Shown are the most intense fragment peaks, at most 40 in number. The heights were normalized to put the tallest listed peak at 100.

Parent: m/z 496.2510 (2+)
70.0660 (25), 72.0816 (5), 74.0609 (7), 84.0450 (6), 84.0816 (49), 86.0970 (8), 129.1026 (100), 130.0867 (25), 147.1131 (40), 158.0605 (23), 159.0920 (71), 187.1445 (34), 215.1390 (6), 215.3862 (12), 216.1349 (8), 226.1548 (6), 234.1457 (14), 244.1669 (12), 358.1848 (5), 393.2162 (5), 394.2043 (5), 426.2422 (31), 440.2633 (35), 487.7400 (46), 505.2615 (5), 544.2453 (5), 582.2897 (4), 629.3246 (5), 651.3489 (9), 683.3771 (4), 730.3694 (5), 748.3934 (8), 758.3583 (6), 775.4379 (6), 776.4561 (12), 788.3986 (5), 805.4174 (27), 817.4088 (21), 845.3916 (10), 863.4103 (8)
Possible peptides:
* WGSRPSSSK	almost certain
Precursor error: -0.9 ppm; Matched intensity: 63%; Bond coverage: 5 of 8; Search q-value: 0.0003; Protein: Centrosomal protein of 55 kDa (Cep55, Q8BT07); Order not fixed by the main ion series: S3-R4, P5-S7
Interpreted peaks: 70.0660 P immonium, 84.0816 K-NH3 immonium, 129.1026 y1-H2O, 130.0867 y1-NH3, 147.1131 y1, 159.0920 W immonium, 216.1349 y2-H2O, 234.1457 y2, 394.2043 y8-H2O++, 487.7400 prec-NH3++, 505.2615 y5, 730.3694 a7, 748.3934 y7, 758.3583 b7, 788.3986 y8-NH3, 805.4174 y8, 845.3916 b8

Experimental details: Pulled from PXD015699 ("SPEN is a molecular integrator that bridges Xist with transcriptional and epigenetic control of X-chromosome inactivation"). The sample originates from Mus musculus. The sample: material: nuclear extract; extract: GFP-trap immunoprecipitate. Peptides were produced with trypsin as the protease. Instrument used: Q Exactive HF-X. Fragmentation used: HCD.